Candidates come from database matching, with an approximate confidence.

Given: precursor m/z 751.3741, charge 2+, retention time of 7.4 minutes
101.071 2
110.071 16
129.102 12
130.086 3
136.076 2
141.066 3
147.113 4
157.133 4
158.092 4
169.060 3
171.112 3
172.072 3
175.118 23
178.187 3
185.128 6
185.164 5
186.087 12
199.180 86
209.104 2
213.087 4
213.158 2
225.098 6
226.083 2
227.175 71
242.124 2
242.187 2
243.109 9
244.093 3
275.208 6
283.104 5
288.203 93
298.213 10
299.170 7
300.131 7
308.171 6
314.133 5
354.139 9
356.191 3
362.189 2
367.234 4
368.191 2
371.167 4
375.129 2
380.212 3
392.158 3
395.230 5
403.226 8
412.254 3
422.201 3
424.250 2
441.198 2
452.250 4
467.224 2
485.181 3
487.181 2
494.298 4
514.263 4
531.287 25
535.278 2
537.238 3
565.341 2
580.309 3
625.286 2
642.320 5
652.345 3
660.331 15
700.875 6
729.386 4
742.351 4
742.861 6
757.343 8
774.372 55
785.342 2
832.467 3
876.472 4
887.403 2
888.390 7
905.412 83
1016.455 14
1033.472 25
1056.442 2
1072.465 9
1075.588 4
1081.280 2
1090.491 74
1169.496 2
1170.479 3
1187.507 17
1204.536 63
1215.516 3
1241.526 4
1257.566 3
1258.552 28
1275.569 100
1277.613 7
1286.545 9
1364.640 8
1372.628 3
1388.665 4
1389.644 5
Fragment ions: [(175.118, "y1 +R"), (288.203, "y2 +I"), (403.226, "y3 +D"), (531.287, "y4 +Q"), (660.331, "y5 +E"), (774.372, "y6 +N"), (905.412, "y7 +M"), (1033.472, "y8 +Q"), (1090.491, "y9 +G"), (1204.536, "y10 +N"), (1275.569, "y11 +A"), (1388.665, "y12 +L"), (227.175, "b2 +IL"), (298.213, "b3 +A"), (412.254, "b4 +N"), (158.092, "y1-17"), (514.263, "y4-17"), (642.320, "y5-18"), (757.343, "y6-17"), (887.403, "y7-18"), (888.390, "y7-17"), (537.238, "y9-17(2+)"), (1187.507, "y10-17"), (1257.566, "y11-18"), (1258.552, "y11-17"), (395.230, "b4-17"), (452.250, "b5-17"), (580.309, "b6-17"), (199.180, "a2"), (742.861, "precursor-17(2+)"), (157.133, "internal-LA-28"), (172.072, "internal-NG"), (185.128, "internal-LA"), (186.087, "internal-AN"), (226.083, "internal-NE-18"), (243.109, "internal-ANG"), (244.093, "internal-NE"), (299.170, "internal-LAN"), (300.131, "internal-NGQ"), (356.191, "internal-LANG"), (371.167, "internal-ANGQ"), (487.181, "internal-NEQD"), (101.071, "imm Q")]
Candidate peptides:
* ILANGQMNEQDIR	confident, 99%
Formula: C61H104N20O22S
Error: -1.2 ppm
Share of listed intensity explained: 79%
Backbone bonds with an ion: 12 of 12
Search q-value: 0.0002
Observed mass: 1500.734 Da
Order taken from the database: none

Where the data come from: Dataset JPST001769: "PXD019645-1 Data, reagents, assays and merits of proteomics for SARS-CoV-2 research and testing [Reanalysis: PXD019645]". Digest: trypsin. The spectra were recorded on Orbitrap Fusion Lumos.